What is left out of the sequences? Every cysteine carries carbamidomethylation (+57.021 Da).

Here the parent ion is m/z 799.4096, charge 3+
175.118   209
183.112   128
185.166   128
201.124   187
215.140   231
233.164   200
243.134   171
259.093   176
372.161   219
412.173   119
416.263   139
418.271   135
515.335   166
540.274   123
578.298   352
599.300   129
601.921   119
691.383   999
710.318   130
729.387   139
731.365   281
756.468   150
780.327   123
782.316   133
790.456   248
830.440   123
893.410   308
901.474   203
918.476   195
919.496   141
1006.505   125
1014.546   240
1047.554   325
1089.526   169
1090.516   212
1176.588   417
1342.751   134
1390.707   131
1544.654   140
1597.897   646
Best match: IFAM[Oxidation]AN[Deamidated]DLITIEEQVLCSALK
Estimated confidence: 80%
Runners-up: something unlisted (20%)
Measured neutral mass: 2395.207 Da
Labelled peaks:
m/z 691.383: y(6)
m/z 1176.588: y(10)
m/z 578.298: y(5)
m/z 1047.554: y(9)
m/z 893.410: b(8)
m/z 790.456: y(7)
m/z 215.140: internal IT
m/z 1090.516: b(10)-NH3
m/z 901.474: y(8)-NH3
m/z 233.164: a(2)
m/z 201.124: y(4)-NH3 2+
m/z 259.093: internal EE
m/z 243.134: internal IE
m/z 1089.526: b(10)-H2O
m/z 418.271: y(4)
m/z 1390.707: y(12)
m/z 1006.505: b(9)
m/z 780.327: b(7)

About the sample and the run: Species: Danio rerio. Sample conditions: material: regenerating mandible tissue. Digestion of the proteins employed trypsin. MS used: Q Exactive HF. Fragment m/z values are singly charged equivalents where a charge could be assigned, and as recorded otherwise.